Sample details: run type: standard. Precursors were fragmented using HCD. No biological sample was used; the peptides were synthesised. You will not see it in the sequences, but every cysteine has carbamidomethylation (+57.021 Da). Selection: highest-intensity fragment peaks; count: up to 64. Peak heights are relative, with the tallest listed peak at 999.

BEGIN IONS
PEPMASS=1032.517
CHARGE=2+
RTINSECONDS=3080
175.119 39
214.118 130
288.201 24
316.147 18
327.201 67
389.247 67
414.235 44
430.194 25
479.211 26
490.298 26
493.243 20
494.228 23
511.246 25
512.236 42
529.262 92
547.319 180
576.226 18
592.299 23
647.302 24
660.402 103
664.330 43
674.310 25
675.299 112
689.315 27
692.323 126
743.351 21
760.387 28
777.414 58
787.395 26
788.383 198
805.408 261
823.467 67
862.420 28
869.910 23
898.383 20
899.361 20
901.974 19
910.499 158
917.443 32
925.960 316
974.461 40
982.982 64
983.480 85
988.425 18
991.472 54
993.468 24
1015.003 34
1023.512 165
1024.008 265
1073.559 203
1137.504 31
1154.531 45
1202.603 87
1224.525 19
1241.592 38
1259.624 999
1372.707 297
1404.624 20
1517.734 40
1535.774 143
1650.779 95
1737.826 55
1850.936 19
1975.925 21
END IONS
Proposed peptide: VNLSDYIGEYSYLGTTLR
ID confidence: secure
Formula: C93H142N22O31
Calculated mass: 2063.0211 Da
Explained intensity: 91%
Bonds covered: 17 of 17
What each peak is: y1 (175.119); b2 (214.118); y2 (288.201); int. LSD (316.147); b3 (327.201); y3 (389.247); b4 (414.235); int. NLSD (430.194); int. LSDY (479.211); y4 (490.298); b5-18 (511.246); b5-17 (512.236); b5 (529.262); y5 (547.319); y6 (660.402); a6 (664.330); b6-18 (674.310); b6-17 (675.299); b6 (692.323); a7 (777.414); b7-18 (787.395); b7-17 (788.383); b7 (805.408); y7 (823.467); b8 (862.420); y8 (910.499); y16-17^2+ (917.443); y16^2+ (925.960); y17^2+ (982.982); y17^2+ 13C (983.480); b9 (991.472); precursor-18^2+ (1023.512); precursor-17^2+ (1024.008); y9 (1073.559); b10-17 (1137.504); b10 (1154.531); y10 (1202.603); b11-17 (1224.525); y11 (1259.624); y12 (1372.707); b12 (1404.624); y13 (1535.774); y14 (1650.779); y15 (1737.826); y16 (1850.936)